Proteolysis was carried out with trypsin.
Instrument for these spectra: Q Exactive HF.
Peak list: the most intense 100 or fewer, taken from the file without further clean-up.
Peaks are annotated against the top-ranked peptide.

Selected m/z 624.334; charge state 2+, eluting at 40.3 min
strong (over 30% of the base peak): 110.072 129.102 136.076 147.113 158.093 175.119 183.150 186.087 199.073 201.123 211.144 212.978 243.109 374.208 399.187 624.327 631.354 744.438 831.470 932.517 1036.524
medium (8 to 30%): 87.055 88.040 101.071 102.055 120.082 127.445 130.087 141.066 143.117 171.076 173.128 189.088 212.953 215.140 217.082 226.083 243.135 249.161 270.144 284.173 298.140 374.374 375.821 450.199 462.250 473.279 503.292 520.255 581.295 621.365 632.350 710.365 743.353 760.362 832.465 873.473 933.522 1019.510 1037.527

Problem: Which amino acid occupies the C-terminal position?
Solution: Arginine (R).

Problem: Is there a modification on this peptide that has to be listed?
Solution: No, there is none to report.

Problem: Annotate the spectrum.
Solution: 87.06 imm. N | 101.07 imm. Q | 102.06 a1 | 158.09 y1-NH3 | 175.12 y1 | 189.09 a2 | 199.07 b2-H2O | 217.08 b2 | 298.14 b3-H2O | 399.19 b4-H2O | 503.29 y4 | 631.35 y5 | 744.44 y6 | 831.47 y7 | 932.52 y8 | 933.52 y8 isotope

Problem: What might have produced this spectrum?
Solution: ESVTSLQNITR (prob. 99%)

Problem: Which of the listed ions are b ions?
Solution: b2.

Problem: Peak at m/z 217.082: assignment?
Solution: The m/z 217.082 peak is b2, meaning the first 2 residues (ES), charge 1+.

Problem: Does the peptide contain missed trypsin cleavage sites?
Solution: The peptide contains none.